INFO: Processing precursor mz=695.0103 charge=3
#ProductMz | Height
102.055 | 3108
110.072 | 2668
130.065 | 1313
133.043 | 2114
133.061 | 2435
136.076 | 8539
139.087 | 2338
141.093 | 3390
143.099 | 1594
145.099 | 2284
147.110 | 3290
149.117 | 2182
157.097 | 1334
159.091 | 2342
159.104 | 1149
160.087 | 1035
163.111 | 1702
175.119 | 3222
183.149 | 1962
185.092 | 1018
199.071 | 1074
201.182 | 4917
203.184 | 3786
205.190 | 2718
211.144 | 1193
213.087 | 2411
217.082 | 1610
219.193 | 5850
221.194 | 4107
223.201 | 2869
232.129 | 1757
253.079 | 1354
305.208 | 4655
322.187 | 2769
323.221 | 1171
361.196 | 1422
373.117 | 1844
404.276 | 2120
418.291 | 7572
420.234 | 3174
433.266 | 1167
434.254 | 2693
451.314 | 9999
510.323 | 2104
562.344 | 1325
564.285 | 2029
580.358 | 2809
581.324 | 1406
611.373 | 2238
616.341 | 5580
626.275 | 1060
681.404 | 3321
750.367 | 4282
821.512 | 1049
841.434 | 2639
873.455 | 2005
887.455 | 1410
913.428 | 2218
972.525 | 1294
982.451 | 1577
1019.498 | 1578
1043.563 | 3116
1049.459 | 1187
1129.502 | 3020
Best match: (itraq8)-DGSWYSELC(cam)TEK(itraq8) (0.99)
Chemical formula: C77[13C]14H139N21[15N]2O30S | Precursor error: -4.7 ppm | Backbone bonds with an ion: 9 of 11 | Precursor neutral mass: 2082.009 Da | Stretches of unproven order: G2-S3, S6-E7
Assigned peaks:
y1: 451.31
y2: 580.36
y3: 681.40
y4: 841.43
b1: 420.23
b3: 564.29
b4: 750.37
b5: 913.43
b7: 1129.50
y2-H2O: 562.34
b6-H2O: 982.45
immonium E: 102.06
immonium C(cam): 133.04
immonium Y: 136.08
immonium W: 159.09
whole tag: 305.21

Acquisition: The biological material was derived from Penaeus vannamei. Conditions of this sample: material: hepatopancreas; treatment: white spot syndrome virus infection; time: 12 h post infection. Protein digestion was performed with trypsin. The peptides were measured on Q Exactive HF.